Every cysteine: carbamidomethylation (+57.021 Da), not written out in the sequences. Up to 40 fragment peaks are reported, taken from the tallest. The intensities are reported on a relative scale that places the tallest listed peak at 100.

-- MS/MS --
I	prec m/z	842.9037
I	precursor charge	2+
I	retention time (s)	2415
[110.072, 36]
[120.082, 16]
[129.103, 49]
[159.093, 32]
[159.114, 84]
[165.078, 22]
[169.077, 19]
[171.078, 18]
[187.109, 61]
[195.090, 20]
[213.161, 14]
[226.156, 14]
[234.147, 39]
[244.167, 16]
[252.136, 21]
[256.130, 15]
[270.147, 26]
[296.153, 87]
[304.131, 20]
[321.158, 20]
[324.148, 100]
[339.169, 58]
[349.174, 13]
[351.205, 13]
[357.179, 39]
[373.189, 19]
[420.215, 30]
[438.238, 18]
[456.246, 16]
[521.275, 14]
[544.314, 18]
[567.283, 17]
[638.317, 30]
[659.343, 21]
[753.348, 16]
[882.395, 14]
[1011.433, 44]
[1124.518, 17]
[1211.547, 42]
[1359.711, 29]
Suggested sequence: SVSTVSIEEDAFADSK
Match confidence: very strong, 99%
Other contenders: none close
Mods: none; Formula: C71H113N17O30; Theoretical neutral mass: 1683.7839 Da; Taxon: Homo sapiens; Measured neutral mass: 1683.793 Da; Stretches of unproven order: S1-V2, S3-V5, S15-K16
Labelled peaks:
- 234.147: y2
- 349.174: y3
- 420.215: y4
- 567.283: y5
- 638.317: y6
- 753.348: y7
- 882.395: y8
- 1011.433: y9
- 1124.518: y10
- 1211.547: y11
- 187.109: b2
- 129.103: y1-H2O
- 256.130: b3-H2O
- 357.179: b4-H2O
- 456.246: b5-H2O
- 159.114: a2
- 120.082: immonium F

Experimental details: The sample under study is from Homo sapiens. Fragmentation was carried out by HCD.